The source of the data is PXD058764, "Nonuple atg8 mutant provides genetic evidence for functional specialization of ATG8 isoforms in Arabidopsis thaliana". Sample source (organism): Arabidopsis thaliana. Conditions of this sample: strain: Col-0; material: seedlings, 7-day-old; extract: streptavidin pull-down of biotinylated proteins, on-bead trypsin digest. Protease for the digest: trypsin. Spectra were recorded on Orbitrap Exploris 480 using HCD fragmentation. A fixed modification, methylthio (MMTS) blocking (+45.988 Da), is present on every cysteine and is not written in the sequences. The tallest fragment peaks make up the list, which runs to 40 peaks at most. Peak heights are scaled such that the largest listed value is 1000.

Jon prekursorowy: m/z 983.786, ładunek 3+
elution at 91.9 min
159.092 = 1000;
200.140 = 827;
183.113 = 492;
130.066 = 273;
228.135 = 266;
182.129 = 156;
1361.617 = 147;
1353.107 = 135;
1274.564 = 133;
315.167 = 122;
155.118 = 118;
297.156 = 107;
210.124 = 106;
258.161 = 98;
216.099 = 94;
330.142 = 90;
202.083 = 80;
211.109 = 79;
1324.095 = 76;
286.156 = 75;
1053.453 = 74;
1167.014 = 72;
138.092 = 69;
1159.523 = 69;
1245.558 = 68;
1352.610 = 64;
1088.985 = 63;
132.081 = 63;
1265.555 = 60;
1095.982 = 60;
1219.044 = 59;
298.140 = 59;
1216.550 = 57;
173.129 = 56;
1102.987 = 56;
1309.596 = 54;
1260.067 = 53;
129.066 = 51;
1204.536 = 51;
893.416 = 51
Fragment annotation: -
What it could be: unassigned
Precursor neutral mass: 2948.336 Da